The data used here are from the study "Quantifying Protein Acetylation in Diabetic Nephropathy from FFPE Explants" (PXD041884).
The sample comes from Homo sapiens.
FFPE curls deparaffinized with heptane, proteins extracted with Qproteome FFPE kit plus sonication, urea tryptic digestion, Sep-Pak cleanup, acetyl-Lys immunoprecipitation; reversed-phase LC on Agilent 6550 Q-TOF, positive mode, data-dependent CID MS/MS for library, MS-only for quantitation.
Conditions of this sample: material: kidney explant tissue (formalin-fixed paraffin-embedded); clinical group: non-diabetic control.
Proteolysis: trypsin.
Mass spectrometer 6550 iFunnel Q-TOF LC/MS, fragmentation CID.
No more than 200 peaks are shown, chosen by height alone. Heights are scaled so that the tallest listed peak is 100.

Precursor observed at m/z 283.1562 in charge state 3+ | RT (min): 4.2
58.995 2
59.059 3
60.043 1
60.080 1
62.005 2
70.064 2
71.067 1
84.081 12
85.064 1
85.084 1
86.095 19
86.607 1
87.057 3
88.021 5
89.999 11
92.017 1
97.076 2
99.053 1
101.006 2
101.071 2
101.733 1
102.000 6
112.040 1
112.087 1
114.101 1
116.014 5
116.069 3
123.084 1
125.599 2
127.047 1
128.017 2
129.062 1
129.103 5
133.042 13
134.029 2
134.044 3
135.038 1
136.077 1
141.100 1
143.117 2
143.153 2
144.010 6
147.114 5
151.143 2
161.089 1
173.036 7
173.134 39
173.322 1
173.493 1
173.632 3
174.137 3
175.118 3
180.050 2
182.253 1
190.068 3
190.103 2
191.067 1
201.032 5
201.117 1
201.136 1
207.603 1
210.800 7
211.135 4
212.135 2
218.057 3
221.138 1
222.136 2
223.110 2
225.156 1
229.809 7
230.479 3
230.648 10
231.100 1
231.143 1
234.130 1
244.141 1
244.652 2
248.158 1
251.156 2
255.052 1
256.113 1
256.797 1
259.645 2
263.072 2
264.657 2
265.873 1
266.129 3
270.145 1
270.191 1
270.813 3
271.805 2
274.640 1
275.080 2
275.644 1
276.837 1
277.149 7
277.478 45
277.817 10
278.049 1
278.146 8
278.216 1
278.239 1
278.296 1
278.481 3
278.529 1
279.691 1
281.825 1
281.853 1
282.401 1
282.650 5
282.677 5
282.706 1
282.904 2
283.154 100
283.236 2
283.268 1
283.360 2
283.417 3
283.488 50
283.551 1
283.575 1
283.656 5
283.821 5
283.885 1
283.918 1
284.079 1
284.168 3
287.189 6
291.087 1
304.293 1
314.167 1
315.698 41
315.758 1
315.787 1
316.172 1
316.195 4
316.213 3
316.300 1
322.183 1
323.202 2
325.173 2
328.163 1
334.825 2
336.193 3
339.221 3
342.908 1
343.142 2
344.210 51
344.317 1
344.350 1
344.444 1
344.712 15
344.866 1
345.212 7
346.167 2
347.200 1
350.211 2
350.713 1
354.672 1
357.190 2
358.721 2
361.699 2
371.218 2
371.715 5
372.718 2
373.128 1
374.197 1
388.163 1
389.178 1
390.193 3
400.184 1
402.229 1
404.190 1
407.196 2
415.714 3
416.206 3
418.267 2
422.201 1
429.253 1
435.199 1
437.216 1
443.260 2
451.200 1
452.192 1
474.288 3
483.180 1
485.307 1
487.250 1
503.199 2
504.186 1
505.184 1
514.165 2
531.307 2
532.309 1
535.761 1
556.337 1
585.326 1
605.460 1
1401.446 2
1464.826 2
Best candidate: C(+57.02)GGIDK(+42.05)R
Est. probability: 90%
Modifications: carbamidomethylation on C1 and trimethylation on K6; Molecular formula: C34H62N12O11S; Share of listed intensity explained: 48%; Cleavages seen: 6 of 6; Neutral mass: 846.447 Da; Order taken from the database: none
Peak identities:
86.095,Imm-L/I
112.087,Imm-R-NH3
133.042,a1
134.044,a1 M+1
173.134,y2^2+
175.118,y1
190.068,a2
210.800,y5^3+
211.135,y5^3+ M+1
218.057,b2
222.136,y3-NH3^2+
229.809,y6^3+
230.648,y3^2+
275.080,b3
277.149,p-H2O^3+
277.478,p-NH3^3+
283.154,p^3+
287.189,y4^2+
315.698,y5^2+
328.163,b6-H2O^2+
344.210,y6^2+
388.163,b4
443.260,y3-NH3
503.199,b5
556.337,y4-NH3